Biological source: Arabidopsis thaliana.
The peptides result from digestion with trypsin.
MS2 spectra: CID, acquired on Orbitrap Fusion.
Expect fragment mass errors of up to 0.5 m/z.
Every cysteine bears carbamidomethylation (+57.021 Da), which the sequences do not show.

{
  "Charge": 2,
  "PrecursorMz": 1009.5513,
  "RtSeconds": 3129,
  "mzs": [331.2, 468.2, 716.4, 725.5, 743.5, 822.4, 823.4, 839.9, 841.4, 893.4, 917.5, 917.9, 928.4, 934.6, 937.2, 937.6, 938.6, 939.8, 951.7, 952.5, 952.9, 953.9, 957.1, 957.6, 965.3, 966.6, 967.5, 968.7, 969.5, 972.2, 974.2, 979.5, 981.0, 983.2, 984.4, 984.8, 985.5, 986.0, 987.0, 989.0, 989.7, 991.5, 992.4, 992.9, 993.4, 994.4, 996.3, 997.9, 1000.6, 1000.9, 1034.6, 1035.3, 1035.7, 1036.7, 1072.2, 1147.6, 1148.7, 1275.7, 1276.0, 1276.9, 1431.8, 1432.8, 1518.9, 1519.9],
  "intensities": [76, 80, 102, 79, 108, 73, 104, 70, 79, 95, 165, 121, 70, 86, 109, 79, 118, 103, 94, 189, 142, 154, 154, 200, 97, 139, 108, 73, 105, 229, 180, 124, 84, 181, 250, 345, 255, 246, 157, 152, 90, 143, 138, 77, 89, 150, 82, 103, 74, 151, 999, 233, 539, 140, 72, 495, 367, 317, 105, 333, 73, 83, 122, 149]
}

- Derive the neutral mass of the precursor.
  That works out to 2017.088 Da: (m/z − 1.00728) × 2.

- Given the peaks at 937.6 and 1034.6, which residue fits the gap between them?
  The interval measures 97.0 and matches proline (P), residue mass 97.1.

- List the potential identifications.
  1. ALSEVSGVKLPYNSIEGVR	0.99

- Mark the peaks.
  y3 at 331.2, y8 at 937.6, y9 at 1034.6, y10 at 1147.6, y11 at 1275.7, y13 at 1431.8, y13²⁺ at 716.4, y14 at 1518.9, y17²⁺ at 917.5, y18²⁺ at 974.2, b8 at 743.5, b10 at 984.8, b8-H2O at 725.5, b10-H2O at 966.6, precursor-H2O²⁺ at 1000.6, y10 iso1 at 1148.7

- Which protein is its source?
  NADH dehydrogenase [ubiquinone] iron-sulfur protein 1, mitochondrial (EMB1467, Q9FGI6), residues 659 to 677; it is shared, with other genes numbering 4.

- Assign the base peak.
  The peak at m/z 1034.6 is assigned to y9, which represents the last 9 residues (PYNSIEGVR), charge 1+.